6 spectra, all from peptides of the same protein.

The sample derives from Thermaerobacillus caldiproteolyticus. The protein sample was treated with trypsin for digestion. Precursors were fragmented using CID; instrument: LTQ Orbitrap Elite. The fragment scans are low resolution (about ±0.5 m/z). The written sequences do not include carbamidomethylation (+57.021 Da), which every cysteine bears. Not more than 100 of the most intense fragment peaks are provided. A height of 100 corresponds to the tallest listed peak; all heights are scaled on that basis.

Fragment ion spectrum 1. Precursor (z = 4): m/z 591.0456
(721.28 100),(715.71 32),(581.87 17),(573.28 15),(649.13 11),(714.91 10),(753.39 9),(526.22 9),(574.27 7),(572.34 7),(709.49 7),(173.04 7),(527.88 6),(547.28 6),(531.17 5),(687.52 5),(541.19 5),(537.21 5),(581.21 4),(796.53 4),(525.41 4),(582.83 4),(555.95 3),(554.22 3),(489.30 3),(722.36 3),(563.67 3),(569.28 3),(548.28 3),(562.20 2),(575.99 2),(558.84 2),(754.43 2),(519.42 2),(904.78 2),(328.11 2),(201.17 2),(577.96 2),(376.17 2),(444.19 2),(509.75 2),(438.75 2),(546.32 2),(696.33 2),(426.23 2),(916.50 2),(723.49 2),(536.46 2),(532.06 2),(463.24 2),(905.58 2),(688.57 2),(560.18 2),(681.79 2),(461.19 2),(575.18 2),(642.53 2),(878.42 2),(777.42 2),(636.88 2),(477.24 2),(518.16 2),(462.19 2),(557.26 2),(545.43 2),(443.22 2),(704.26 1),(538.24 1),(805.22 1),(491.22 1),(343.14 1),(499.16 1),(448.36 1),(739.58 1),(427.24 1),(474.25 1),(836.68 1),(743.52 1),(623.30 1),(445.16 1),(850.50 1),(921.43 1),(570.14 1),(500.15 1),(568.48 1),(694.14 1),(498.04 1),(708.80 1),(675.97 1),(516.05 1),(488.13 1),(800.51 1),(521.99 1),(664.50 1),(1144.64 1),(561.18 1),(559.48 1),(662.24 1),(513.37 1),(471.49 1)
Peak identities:
mz,ion
173.04,a2
201.17,b2
376.17,y4
489.30,y5
526.22,a5
554.22,b5
572.34,y6-18
573.28,y6-17 or y10^2+
649.13,y17^3+
721.28,y19^3+
753.39,y7
754.43,y7 M+1
904.78,y16^2+
Best candidate: SITDHHANVNKNNYYTLAGTK
Assignment confidence: 99%

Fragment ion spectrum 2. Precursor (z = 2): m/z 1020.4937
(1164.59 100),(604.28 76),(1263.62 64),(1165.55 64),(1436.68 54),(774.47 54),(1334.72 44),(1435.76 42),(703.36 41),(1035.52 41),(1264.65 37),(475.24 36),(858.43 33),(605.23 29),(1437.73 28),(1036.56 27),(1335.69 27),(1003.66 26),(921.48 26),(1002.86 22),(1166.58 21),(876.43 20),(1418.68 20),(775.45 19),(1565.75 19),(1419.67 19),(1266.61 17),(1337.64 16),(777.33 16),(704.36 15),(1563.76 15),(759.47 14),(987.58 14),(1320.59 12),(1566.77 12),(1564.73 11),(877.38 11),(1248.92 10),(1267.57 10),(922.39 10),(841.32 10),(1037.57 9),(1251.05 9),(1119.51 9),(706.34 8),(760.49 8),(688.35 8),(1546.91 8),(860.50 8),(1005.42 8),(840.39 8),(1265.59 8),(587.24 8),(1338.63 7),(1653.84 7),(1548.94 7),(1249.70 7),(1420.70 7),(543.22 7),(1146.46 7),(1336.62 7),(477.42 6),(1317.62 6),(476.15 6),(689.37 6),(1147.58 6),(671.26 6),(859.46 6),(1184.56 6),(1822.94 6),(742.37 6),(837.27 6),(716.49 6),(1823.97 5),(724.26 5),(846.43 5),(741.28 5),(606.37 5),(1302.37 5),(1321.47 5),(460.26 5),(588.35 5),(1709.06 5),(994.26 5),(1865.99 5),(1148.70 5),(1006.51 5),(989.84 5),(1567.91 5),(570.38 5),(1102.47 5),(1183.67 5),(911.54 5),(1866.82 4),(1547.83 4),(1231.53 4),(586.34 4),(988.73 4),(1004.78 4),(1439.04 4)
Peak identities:
mz,ion
460.26,b5-17
475.24,y4
476.15,y4 M+1
586.34,y5-18
604.28,y5
605.23,b6
606.37,b6 M+1
688.35,b7-18
703.36,y6
704.36,y6 M+1
706.34,b7
759.47,b8-18
760.49,b8-18 M+1
774.47,y7
775.45,y7 M+1
777.33,b8
846.43,y15^2+
858.43,b9-18
876.43,b9
877.38,b9 M+1
921.48,y8
922.39,y8 M+1
1005.42,b10
1006.51,b10 M+1
1035.52,y9
1036.56,y9 M+1
1102.47,b11-17
1119.51,b11
1146.46,y10-18
1164.59,y10
1165.55,y10 M+1
1263.62,y11
1264.65,y11 M+1
1266.61,b12
1267.57,b12 M+1
1317.62,y12-17
1320.59,b13-17
1321.47,b13-17 M+1
1334.72,y12
1335.69,y12 M+1
1337.64,b13
1338.63,b13 M+1
1418.68,b14-18 or y13-17
1435.76,y13
1436.68,b14
1437.73,b14 M+1
1563.76,y14
1564.73,y14 M+1
1565.75,b15
1566.77,b15 M+1
1865.99,b18
1866.82,b18 M+1
Best candidate: GGSFQQTAVENFAVESNVR
Assignment confidence: 99%

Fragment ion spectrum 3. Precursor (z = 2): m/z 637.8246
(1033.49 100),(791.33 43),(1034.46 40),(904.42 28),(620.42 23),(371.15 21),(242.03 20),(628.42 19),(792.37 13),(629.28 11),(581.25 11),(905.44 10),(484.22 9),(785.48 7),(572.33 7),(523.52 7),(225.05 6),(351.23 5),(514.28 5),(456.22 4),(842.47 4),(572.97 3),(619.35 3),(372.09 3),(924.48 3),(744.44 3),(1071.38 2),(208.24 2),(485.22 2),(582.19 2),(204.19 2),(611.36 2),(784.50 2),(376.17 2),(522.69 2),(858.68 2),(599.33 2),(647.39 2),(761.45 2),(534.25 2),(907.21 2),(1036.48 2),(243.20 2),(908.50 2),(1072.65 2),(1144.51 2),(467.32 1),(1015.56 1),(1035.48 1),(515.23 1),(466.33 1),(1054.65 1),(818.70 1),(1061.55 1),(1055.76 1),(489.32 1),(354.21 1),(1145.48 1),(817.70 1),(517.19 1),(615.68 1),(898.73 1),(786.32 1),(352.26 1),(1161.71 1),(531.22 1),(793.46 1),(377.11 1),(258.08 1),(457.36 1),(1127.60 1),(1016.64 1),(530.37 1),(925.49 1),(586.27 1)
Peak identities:
mz,ion
204.19,y2
225.05,b2-17
242.03,b2
351.23,y3
352.26,y3 M+1
371.15,b3
372.09,b3 M+1
456.22,a4
484.22,b4
485.22,b4 M+1
514.28,y4
515.23,y4 M+1
572.33,y9-18^2+
581.25,y9^2+
611.36,y5-17
619.35,a5
628.42,y5
744.44,b6-17
791.33,y6
792.37,y6 M+1
904.42,y7
905.44,y7 M+1
924.48,b7
925.49,b7 M+1
1033.49,y8
1034.46,y8 M+1
1071.38,b8
Best candidate: IQEIYNYFGK
Assignment confidence: 99%

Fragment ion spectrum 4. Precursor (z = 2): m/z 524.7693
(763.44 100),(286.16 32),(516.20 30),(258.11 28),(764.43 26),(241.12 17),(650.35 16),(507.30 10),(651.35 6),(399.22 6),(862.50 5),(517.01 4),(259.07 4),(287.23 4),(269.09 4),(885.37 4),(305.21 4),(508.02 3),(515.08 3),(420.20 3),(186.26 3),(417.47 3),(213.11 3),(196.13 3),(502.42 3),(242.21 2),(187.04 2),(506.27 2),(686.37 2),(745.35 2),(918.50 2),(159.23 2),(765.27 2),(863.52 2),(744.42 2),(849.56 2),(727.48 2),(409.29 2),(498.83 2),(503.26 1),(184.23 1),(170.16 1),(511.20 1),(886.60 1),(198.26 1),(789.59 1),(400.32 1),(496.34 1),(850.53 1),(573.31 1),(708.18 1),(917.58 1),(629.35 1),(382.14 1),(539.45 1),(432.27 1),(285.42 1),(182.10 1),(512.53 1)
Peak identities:
mz,ion
258.11,a2
286.16,b2
305.21,y3
399.22,b3
400.32,b3 M+1
420.20,y4
516.20,p-18^2+
650.35,y6
651.35,y6 M+1
745.35,y7-18
763.44,y7
764.43,y7 M+1
862.50,y8
863.52,y8 M+1
Best candidate: WVIETDGTK
Assignment confidence: 99%

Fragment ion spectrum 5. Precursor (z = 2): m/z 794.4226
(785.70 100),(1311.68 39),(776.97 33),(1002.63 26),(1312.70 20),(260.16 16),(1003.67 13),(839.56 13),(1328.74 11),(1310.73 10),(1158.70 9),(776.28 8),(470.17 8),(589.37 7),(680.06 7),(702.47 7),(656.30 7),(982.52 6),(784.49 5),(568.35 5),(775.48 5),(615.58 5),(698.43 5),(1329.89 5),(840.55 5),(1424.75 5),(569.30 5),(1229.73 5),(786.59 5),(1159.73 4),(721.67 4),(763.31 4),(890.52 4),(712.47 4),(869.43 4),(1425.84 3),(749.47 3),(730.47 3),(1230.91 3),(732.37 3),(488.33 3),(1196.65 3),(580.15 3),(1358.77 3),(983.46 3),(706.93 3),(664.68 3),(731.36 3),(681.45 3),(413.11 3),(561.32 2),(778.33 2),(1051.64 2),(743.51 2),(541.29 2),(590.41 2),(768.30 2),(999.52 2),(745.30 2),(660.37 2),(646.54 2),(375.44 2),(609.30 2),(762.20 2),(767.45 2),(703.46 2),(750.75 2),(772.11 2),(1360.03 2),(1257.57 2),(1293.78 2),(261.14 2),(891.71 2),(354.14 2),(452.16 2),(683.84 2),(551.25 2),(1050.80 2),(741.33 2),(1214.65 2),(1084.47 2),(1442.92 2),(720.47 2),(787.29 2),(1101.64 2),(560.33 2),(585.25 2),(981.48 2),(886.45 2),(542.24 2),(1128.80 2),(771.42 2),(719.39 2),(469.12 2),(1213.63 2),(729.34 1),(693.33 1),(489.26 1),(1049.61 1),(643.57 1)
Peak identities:
mz,ion
260.16,y2
413.11,b4-17
470.17,b5-17
488.33,y4
568.35,b6-18
589.37,y5
590.41,y5 M+1
615.58,y11^2+
680.06,y12^2+
702.47,y6
703.46,y6 M+1
730.47,y13^2+
732.37,b7-17
749.47,b7
785.70,p-18^2+
839.56,y7
840.55,y7 M+1
869.43,b8-17
886.45,b8
982.52,b9-17
983.46,b9-17 M+1
999.52,b9
1002.63,y8
1003.67,y8 M+1
1158.70,y10
1159.73,y10 M+1
1196.65,b11-17
1213.63,b11
1229.73,y11
1230.91,y11 M+1
1310.73,b12-18
1311.68,b12-17
1312.70,b12-17 M+1
1328.74,b12
1329.89,b12 M+1
1358.77,y12
1424.75,b13-17
1425.84,b13-17 M+1
Best candidate: QTEAGVYHLTLDIK
Assignment confidence: 99%

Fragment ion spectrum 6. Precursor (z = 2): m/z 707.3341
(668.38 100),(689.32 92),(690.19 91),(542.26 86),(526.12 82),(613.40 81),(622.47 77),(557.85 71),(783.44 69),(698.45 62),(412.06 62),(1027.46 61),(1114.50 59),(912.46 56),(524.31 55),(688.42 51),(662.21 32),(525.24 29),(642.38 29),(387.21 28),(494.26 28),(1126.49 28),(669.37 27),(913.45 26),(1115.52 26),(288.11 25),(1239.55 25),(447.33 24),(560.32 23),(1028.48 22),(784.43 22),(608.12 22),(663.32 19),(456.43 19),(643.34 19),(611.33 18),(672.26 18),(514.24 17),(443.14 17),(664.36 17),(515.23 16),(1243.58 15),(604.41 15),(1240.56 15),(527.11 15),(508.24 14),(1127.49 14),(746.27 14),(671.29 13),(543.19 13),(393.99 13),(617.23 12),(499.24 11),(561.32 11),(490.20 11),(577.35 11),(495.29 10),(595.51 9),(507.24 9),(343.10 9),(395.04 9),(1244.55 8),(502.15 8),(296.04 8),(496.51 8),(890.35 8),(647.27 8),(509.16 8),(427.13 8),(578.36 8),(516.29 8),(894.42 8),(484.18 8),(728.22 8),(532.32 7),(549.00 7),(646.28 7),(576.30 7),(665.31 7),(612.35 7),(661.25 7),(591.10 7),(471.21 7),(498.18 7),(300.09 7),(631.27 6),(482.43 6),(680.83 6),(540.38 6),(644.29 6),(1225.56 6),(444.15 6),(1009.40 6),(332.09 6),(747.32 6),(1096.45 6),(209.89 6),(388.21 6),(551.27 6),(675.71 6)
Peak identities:
mz,ion
288.11,y2
300.09,b3
387.21,b4 or y3
484.18,b5-18
502.15,b5
514.24,y9^2+ or b10^2+
524.31,y4
557.85,y10^2+
611.33,y5
612.35,y5 M+1
622.47,y11^2+
631.27,b6
668.38,y6
669.37,y6 M+1
698.45,p-18^2+
728.22,b7-18
746.27,b7
747.32,b7 M+1
783.44,y7
784.43,y7 M+1
890.35,b9
894.42,y8-18
912.46,y8
913.45,y8 M+1
1027.46,y9
1028.48,y9 M+1
1096.45,y10-18
1114.50,y10
1115.52,y10 M+1
1126.49,b11
1127.49,b11 M+1
1225.56,y11-18
1239.55,b12
1240.56,b12 M+1
1243.58,y11
1244.55,y11 M+1
Best candidate: GLESDEDGSHVIR
Assignment confidence: 99%

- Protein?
  Triacylglycerol esterase/lipase EstA (Alpha/beta hydrolase family) (HNR31_000822, A0A7V9Z4R9).

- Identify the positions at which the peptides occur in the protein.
  IQEIYNYFGK (111-120), SITDHHANVNKNNYYTLAGTK (198-218), GLESDEDGSHVIR (300-312), GGSFQQTAVENFAVESNVR (313-331), WVIETDGTK (425-433), QTEAGVYHLTLDIK (479-492).

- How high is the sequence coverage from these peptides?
  17% (86 of 518 residues).